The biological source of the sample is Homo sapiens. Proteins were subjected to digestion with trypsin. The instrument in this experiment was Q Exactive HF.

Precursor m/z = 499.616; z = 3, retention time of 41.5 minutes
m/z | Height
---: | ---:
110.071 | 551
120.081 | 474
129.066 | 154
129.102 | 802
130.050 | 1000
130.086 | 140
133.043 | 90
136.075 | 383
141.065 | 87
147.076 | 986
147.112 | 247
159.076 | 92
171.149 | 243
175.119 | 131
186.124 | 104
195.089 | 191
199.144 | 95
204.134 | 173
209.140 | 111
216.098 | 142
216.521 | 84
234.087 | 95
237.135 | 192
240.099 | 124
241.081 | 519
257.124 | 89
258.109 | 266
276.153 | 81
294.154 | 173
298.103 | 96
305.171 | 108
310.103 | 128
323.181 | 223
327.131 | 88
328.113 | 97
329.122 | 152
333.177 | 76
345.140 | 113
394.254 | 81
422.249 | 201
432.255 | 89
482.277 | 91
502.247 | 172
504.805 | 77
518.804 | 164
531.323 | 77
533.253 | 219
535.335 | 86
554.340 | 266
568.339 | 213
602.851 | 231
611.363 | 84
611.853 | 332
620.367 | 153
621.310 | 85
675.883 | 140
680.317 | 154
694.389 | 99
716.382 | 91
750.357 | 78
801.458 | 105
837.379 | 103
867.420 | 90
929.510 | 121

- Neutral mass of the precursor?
  1495.826 Da, obtained as 3 × (m/z − 1.00728).

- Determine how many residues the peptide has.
  13 residues.

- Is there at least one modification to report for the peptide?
  No.

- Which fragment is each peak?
  m/z 147.076: y1
m/z 186.124: b2
m/z 323.181: b3
m/z 422.249: b4
m/z 535.335: b5
m/z 518.804: b9^2+
m/z 568.339: b10^2+
m/z 611.853: b11^2+
m/z 675.883: b12^2+
m/z 129.066: y1-H2O
m/z 130.050: y1-NH3
m/z 257.124: y2-H2O
m/z 258.109: y2-NH3
m/z 345.140: y3-NH3
m/z 305.171: b3-H2O
m/z 602.851: b11-H2O^2+
m/z 394.254: a4
m/z 209.140: internal HV-CO
m/z 216.098: internal SQ
m/z 237.135: internal HV
m/z 294.154: internal GHV
m/z 110.071: immonium H
m/z 120.081: immonium F

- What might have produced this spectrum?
  KGHVLFRPTVSQQ (very strong, 99%)

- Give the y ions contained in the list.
  y1.

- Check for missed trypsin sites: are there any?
  No cut occurred after K1, so the count is 1.